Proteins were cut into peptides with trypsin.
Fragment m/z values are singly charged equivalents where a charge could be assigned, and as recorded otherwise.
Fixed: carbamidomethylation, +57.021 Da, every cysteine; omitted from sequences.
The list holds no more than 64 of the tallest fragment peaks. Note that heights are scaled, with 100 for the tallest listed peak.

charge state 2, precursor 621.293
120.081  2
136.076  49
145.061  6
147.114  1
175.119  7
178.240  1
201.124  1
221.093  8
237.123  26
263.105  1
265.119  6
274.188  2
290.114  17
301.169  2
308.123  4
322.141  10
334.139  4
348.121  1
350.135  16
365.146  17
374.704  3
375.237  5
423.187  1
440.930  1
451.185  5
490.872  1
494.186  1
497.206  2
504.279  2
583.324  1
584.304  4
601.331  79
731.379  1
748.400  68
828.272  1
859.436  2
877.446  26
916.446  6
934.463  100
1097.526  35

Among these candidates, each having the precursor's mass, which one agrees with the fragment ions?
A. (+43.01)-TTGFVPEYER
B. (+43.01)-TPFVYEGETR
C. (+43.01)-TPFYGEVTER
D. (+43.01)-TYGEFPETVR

It's D: (+43.01)-TYGEFPETVR. The b and y ion matches total 3 for A, 3 for B, 4 for C and 15 for D.

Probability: 90%
Peak identities: 120.081 [imm F] | 136.076 [imm Y] | 145.061 [b1] | 175.119 [y1] | 201.124 [int. TV] | 221.093 [int. YG] | 274.188 [y2] | 290.114 [b2-H2O] | 301.169 [y5++] | 308.123 [b2] | 334.139 [int. GEF] | 350.135 [int. YGE] | 365.146 [b3] | 374.704 [y6++] | 375.237 [y3] | 494.186 [b4] | 497.206 [int. YGEF] | 504.279 [y4] | 583.324 [y5-H2O] | 584.304 [y5-NH3] | 601.331 [y5] | 731.379 [y6-NH3] | 748.400 [y6] | 859.436 [y7-H2O] | 877.446 [y7] | 916.446 [y8-H2O] | 934.463 [y8] | 1097.526 [y9]